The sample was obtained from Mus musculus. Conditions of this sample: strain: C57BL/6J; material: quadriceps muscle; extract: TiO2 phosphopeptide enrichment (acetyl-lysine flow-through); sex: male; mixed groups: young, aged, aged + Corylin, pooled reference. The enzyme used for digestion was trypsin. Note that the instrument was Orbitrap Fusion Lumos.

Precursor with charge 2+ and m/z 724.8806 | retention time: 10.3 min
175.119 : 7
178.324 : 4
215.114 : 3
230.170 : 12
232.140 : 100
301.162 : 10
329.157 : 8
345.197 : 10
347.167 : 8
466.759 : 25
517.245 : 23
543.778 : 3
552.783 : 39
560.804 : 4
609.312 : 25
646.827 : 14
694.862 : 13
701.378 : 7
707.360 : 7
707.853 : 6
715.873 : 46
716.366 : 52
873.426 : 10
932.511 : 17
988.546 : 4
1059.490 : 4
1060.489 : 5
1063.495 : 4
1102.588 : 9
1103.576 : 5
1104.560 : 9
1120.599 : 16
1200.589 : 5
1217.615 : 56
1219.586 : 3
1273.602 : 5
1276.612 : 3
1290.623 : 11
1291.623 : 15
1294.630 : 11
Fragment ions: y1 +R (175.119), y2 +G (232.140), y3 +D (347.167), y6 +K(tmt)NN (932.511), y6(2+) (466.759), y8 +GD (1104.560), y8(2+) (552.783), b1 +(tmt)-D (345.197), b3 +GD (517.245), b5 +K(tmt)N (988.546), b6 +N (1102.588), b7 +D (1217.615), b7(2+) (609.312), y2-NH3 (215.114), y3-H2O (329.157), y8-H2O(2+) (543.778), b7-NH3 (1200.589), precursor-H2O(2+) (715.873), precursor-NH3(2+) (716.366), internal DK(tmt)NN (701.378), tag ion (230.170)
Match: (tmt)-DGDK(tmt)NNDGR
Confidence: secure
Lower-ranked matches: none
Formula: C52[13C]8H99N17[15N]2O22
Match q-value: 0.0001
Observed mass: 1447.747 Da
Order not shown by the fragments: G2-D3, K4-N5